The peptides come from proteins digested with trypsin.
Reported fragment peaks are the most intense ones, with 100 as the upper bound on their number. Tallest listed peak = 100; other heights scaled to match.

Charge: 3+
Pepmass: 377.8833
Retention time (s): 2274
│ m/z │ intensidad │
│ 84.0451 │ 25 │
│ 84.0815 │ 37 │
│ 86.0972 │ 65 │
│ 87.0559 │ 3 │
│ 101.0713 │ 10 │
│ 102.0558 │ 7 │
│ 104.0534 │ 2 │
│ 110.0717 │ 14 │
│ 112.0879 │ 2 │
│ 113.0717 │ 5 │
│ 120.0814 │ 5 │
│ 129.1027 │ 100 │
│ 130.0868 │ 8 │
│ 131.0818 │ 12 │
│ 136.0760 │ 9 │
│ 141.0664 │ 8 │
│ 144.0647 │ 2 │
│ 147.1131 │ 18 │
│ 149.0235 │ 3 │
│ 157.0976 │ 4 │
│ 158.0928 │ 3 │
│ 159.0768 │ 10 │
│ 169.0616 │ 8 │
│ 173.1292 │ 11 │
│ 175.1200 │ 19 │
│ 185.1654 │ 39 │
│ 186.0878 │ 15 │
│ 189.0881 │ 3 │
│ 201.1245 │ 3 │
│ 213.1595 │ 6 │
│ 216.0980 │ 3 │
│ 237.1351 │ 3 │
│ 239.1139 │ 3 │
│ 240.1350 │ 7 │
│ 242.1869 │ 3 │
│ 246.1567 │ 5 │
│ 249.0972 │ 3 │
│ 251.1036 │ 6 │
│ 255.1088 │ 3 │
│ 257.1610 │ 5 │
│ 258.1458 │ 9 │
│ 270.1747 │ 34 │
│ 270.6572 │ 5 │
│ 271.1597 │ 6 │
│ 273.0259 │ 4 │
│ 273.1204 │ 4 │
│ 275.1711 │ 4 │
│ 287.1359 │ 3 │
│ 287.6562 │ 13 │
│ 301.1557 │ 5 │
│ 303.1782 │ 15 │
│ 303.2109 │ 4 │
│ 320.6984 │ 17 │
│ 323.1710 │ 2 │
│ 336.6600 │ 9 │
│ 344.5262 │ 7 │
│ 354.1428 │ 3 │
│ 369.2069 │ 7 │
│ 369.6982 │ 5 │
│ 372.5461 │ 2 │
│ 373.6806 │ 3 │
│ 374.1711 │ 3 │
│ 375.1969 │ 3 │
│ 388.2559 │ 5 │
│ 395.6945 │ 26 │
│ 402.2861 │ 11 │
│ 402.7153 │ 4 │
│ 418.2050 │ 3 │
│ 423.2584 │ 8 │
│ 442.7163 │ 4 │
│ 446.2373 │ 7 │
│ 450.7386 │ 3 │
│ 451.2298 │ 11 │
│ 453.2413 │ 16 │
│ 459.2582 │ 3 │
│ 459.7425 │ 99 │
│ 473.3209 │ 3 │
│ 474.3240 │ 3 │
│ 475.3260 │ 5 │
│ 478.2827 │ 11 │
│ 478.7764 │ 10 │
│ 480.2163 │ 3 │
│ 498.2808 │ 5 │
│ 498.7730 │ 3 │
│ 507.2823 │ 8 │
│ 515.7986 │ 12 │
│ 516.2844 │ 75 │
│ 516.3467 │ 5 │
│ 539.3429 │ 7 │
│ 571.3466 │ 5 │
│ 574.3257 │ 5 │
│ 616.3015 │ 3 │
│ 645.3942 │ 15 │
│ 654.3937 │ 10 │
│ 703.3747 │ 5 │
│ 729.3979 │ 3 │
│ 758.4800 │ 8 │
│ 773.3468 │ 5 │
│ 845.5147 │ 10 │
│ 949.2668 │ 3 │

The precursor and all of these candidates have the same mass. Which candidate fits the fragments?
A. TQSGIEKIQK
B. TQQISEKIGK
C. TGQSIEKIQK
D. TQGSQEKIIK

Final answer: C, TGQSIEKIQK.

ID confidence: 99%
Interpreted peaks: 84.0451 -> immonium E-H2O, 84.0815 -> immonium K-NH3, 86.0972 -> immonium L/I, 101.0713 -> immonium Q, 102.0558 -> immonium E, 129.1027 -> y(1)-H2O, 130.0868 -> y(1)-NH3, 131.0818 -> a(2), 141.0664 -> b(2)-H2O, 147.1131 -> y(1), 159.0768 -> b(2), 255.1088 -> internal-GQS-H2O, 257.1610 -> y(2)-H2O, 258.1458 -> y(2)-NH3, 273.1204 -> internal-GQS, 275.1711 -> y(2), 287.1359 -> b(3), 374.1711 -> b(4), 388.2559 -> y(3), 423.2584 -> y(7)^2, 478.2827 -> y(8)-H2O^2, 478.7764 -> y(8)-NH3^2, 507.2823 -> y(9)-NH3^2, 515.7986 -> y(9)^2, 516.3467 -> y(4), 616.3015 -> b(6), 645.3942 -> y(5), 758.4800 -> y(6), 845.5147 -> y(7)